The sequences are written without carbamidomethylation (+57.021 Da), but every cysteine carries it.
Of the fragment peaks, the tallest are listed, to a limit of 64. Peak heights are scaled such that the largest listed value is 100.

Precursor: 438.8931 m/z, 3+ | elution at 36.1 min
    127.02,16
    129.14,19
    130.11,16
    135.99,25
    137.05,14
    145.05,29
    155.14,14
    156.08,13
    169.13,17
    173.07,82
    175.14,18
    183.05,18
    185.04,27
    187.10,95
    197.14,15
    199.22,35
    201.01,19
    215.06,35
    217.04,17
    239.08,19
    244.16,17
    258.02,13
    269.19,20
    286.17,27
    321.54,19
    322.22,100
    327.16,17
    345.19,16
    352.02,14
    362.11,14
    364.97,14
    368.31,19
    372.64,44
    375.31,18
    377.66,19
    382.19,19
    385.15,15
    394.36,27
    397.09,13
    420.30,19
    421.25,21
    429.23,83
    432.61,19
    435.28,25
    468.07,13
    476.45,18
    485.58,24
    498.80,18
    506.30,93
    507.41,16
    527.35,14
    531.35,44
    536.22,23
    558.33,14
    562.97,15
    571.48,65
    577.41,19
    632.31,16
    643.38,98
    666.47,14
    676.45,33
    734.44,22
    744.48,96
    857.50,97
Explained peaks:
- y1, 185.04
- y3, 435.28
- y4, 506.30
- y5, 643.38
- y5^2+, 322.22
- y6, 744.48
- y6^2+, 372.64
- y7, 857.50
- y7^2+, 429.23
- b2, 173.07
- b3, 244.16
- b4, 345.19
- b6^2+, 286.17
- b2-H2O, 155.14
- b4-H2O, 327.16
- immonium Y, 135.99
- y4 M+1, 507.41
Sequence: DGATILTHAYSR(+10.01) [99%]
Chemical formula: C50[13C]6H89N13[15N]4O19
Mass error: -2.2 ppm
Share of listed intensity explained: 46%
Bonds covered: 9 of 11
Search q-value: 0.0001
Protein: Translation initiation factor eIF2B subunit alpha (EIF2B1, Q14232)
Taxon: Homo sapiens

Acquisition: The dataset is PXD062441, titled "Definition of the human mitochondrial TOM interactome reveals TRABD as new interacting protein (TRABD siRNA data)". The sample analysed here came from Homo sapiens. Conditions of this sample: strain: HEK293 Flp-In T-REx; material: whole cell lysate; medium: SILAC DMEM high glucose with 10% dialyzed FBS; time: 72 h after siRNA transfection; silac mix: TRABD siRNA versus non-targeting siRNA. The digesting enzyme was trypsin. Recorded with HCD fragmentation (instrument: Orbitrap Ascend). The fragment scans are low resolution (about ±0.5 m/z).